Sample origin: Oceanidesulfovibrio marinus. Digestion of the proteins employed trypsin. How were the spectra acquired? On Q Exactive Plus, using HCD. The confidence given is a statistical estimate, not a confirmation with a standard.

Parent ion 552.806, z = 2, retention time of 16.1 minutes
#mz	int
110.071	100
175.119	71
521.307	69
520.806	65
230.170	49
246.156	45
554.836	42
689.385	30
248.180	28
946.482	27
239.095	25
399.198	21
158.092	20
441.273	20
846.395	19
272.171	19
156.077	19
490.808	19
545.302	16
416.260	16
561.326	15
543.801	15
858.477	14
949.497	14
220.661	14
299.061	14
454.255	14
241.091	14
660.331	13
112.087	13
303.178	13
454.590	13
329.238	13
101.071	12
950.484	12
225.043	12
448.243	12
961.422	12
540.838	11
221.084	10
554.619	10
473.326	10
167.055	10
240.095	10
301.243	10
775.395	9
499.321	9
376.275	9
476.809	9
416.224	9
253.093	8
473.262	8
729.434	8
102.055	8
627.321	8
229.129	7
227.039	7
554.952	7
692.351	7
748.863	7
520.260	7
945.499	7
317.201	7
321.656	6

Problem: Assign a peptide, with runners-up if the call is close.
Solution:
1. [+229.1629]-SMIQPGSR, probability 95%

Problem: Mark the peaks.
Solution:
- 101.071: imm(Q)
- 112.087: imm(R-17)
- 158.092: y1-17
- 175.119: y1
- 230.170: whole tag
- 317.201: b1
- 399.198: y4-17
- 416.224: y4
- 448.243: b2
- 543.801: p-18^2
- 561.326: b3
- 689.385: b4

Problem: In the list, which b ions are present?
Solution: b1, b2, b3 and b4.

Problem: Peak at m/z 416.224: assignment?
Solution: The ion at m/z 416.224 is y4, corresponding to the last 4 residues (PGSR), charge 1+.